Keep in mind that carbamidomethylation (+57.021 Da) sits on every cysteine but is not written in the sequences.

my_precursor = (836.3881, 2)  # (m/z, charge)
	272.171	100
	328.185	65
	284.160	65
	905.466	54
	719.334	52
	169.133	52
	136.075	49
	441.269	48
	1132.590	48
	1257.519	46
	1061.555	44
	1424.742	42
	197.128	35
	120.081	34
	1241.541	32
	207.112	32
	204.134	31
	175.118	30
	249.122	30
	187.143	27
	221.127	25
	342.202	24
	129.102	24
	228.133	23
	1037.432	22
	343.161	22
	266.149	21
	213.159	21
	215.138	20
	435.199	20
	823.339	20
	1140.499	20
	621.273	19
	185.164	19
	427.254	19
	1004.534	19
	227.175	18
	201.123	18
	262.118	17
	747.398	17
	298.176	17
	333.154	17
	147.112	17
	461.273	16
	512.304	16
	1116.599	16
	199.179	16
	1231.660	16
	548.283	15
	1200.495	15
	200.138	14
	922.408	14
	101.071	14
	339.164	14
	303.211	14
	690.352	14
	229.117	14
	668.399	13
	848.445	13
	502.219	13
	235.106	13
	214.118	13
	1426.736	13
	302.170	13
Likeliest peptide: LSTIGYDVCDLCGAK
Probability correct: 99%
PTMs: only the fixed ones | Mass error: -1.6 ppm | Bond coverage: 10 of 14 | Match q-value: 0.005
Assignments:
	272.171	100 <n/a>
	328.185	65 <n/a>
	284.160	65 <b3-H2O>
	905.466	54 <n/a>
	719.334	52 <n/a>
	169.133	52 <n/a>
	136.075	49 <immonium Y>
	441.269	48 <n/a>
	1132.590	48 <n/a>
	1257.519	46 <y11>
	1061.555	44 <n/a>
	1424.742	42 <n/a>
	197.128	35 <n/a>
	120.081	34 <n/a>
	1241.541	32 <n/a>
	207.112	32 <n/a>
	204.134	31 <n/a>
	175.118	30 <n/a>
	249.122	30 <n/a>
	187.143	27 <n/a>
	221.127	25 <n/a>
	342.202	24 <n/a>
	129.102	24 <y1-H2O>
	228.133	23 <n/a>
	1037.432	22 <y9>
	343.161	22 <n/a>
	266.149	21 <n/a>
	213.159	21 <n/a>
	215.138	20 <n/a>
	435.199	20 <y4>
	823.339	20 <y7>
	1140.499	20 <n/a>
	621.273	19 <n/a>
	185.164	19 <n/a>
	427.254	19 <n/a>
	1004.534	19 <n/a>
	227.175	18 <n/a>
	201.123	18 <b2>
	262.118	17 <n/a>
	747.398	17 <n/a>
	298.176	17 <n/a>
	333.154	17 <n/a>
	147.112	17 <y1>
	461.273	16 <n/a>
	512.304	16 <n/a>
	1116.599	16 <n/a>
	199.179	16 <n/a>
	1231.660	16 <n/a>
	548.283	15 <y5>
	1200.495	15 <y10>
	200.138	14 <y2-H2O>
	922.408	14 <y8>
	101.071	14 <n/a>
	339.164	14 <n/a>
	303.211	14 <n/a>
	690.352	14 <n/a>
	229.117	14 <n/a>
	668.399	13 <n/a>
	848.445	13 <n/a>
	502.219	13 <n/a>
	235.106	13 <n/a>
	214.118	13 <n/a>
	1426.736	13 <n/a>
	302.170	13 <b3>
Probably mixed in: VDILVAGVGTGGTATGVGK, 2+, precursor 836.47. Ions: y2 204.134, b3 328.185, b4 441.269, y5 461.273, b7 668.399, y9 747.398, y10 848.445, y11 905.466, y12 1004.534, y13 1061.555, y14 1132.590, y15 1231.660

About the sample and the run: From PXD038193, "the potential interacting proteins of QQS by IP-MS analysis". In terms of species, the sample is from Arabidopsis thaliana. Proteins were subjected to digestion with trypsin. Spectra were acquired by HCD fragmentation; the instrument was LTQ.